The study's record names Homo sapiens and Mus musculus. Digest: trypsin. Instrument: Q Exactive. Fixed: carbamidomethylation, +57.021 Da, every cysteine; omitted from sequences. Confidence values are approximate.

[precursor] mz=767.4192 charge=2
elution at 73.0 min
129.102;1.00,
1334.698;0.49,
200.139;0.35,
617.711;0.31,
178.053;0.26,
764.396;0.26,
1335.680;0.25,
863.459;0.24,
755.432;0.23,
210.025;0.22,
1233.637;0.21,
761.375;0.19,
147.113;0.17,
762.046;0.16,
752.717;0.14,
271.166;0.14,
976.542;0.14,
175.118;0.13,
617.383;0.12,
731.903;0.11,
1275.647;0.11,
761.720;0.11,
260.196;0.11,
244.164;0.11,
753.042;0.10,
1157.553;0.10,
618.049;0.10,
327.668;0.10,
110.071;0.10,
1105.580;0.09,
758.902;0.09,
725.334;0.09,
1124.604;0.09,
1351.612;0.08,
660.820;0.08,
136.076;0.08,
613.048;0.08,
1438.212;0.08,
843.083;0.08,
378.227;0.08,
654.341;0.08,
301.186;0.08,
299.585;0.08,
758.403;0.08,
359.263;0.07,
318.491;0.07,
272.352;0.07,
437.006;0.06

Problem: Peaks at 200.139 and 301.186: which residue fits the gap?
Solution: Subtraction gives 101.047, which matches the residue mass of threonine (T) (101.048).

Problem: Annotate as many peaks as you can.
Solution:
  129.102 y1-H2O
  147.113 y1
  200.139 b2
  260.196 y2
  301.186 b3
  359.263 y3
  654.341 b7-NH3
  731.903 y14++
  758.403 precursor-H2O++
  758.902 precursor-NH3++
  764.396 y7
  863.459 y8
  976.542 y9
  1105.580 y10
  1157.553 b12-H2O
  1233.637 y12
  1334.698 y13

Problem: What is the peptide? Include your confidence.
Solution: AKTGAELVTCGSVLK
Assignment confidence: 99%

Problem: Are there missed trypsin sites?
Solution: missed=1; after K2.